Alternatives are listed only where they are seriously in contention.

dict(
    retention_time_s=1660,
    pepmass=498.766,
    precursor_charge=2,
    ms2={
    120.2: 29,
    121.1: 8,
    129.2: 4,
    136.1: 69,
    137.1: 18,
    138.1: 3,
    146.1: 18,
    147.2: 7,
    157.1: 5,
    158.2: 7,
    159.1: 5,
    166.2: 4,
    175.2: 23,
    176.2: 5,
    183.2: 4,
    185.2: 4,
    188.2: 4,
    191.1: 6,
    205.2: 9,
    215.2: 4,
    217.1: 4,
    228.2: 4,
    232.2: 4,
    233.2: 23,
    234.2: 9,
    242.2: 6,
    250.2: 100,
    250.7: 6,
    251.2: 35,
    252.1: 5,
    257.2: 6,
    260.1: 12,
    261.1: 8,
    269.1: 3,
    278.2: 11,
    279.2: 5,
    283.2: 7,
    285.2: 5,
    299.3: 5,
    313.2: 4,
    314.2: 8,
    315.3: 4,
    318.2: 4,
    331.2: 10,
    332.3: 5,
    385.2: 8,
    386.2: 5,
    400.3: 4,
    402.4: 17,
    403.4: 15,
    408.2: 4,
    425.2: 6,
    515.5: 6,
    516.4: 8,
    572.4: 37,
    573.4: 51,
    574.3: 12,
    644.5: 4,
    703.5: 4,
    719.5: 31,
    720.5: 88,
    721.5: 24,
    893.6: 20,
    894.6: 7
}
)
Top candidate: NYFGIAGVR (99%)
Modified residues: none
Formula: C46H69N13O12
Matched intensity: 45%
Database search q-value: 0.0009
Precursor neutral mass: 995.517 Da
Explained peaks: 120.2 = immonium F; 136.1 = immonium Y; 157.1 = y1-H2O; 158.2 = y1-NH3; 175.2 = y1; 250.2 = a2; 257.2 = y2-NH3; 260.1 = b2-H2O; 278.2 = b2; 313.2 = y3-H2O; 314.2 = y3-NH3; 331.2 = y3; 385.2 = y4-NH3; 402.4 = y4; 408.2 = b3-NH3; 425.2 = b3; 515.5 = y5; 572.4 = y6; 719.5 = y7

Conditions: The sample analysed here came from Apis mellifera. The study maps the cell surface proteome (surfaceome) of honey bee hemocytes to catalogue proteins that mediate immune cell interactions. Hemocytes were shaved with trypsin to release surface peptides, which were analysed by shotgun proteomics alongside transcriptomics. Conditions of this sample: material: hemocytes; extract: cell-surface tryptic shaving peptides. Protease used: trypsin. Instrument = Orbitrap Exploris 240; fragmentation = HCD. The fragment scans are low resolution (about ±0.5 m/z).